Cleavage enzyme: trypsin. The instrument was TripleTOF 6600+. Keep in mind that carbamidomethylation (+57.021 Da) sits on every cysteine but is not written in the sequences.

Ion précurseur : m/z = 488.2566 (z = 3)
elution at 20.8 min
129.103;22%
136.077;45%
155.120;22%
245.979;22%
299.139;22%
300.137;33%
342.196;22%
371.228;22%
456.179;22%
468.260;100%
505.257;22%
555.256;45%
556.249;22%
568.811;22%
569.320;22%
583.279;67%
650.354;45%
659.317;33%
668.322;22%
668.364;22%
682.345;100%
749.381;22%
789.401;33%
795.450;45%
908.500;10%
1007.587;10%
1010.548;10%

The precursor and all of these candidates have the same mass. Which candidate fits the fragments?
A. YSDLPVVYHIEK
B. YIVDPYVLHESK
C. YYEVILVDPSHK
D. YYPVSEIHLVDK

YYEVILVDPSHK, choice C.

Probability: 0.99
Peak identities:
m/z 129.103: y1-18
m/z 136.077: immonium Y
m/z 299.139: a2
m/z 456.179: b3
m/z 468.260: y4
m/z 568.811: y10^2+
m/z 583.279: y5
m/z 650.354: y11^2+
m/z 668.322: b5
m/z 682.345: y6
m/z 795.450: y7
m/z 1007.587: y9